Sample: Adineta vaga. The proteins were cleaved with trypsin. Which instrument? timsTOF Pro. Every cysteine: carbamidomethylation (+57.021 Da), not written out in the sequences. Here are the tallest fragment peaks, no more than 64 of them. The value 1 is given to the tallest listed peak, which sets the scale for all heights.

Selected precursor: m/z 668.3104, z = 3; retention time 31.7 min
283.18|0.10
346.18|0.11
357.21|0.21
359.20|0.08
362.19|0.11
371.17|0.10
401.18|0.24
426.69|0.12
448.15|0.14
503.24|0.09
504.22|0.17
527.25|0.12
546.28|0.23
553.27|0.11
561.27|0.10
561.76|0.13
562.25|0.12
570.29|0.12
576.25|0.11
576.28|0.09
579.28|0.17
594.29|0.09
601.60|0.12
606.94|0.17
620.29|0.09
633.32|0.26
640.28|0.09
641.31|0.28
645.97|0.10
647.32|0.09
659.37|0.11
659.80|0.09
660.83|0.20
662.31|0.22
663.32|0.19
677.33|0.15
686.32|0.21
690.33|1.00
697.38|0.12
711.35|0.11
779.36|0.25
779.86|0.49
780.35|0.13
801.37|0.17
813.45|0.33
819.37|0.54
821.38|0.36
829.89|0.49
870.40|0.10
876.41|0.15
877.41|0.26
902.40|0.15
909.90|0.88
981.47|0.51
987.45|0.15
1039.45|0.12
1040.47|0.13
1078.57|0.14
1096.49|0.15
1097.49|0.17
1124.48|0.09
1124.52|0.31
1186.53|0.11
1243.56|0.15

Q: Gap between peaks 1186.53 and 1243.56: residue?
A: The spacing comes out at 57.03. That corresponds to glycine (G), residue mass 57.02.

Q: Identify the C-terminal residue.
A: Arginine, R.

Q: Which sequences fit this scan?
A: ALCTGEKGFGYEGSSFHR (confident, 99%)

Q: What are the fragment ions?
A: 401.18 [y7-H2O²⁺] | 448.15 [internal CTGE] | 503.24 [b5] | 546.28 [y4] | 606.94 [y16³⁺] | 633.32 [y5] | 662.31 [prec-H2O³⁺] | 677.33 [y12-H2O²⁺] | 686.32 [y12²⁺] | 690.33 [y6] | 779.36 [y14²⁺] | 801.37 [y7-H2O] | 819.37 [y7] | 829.89 [y15²⁺] | 909.90 [y16²⁺] | 1039.45 [y9] | 1186.53 [y10] | 1243.56 [y11]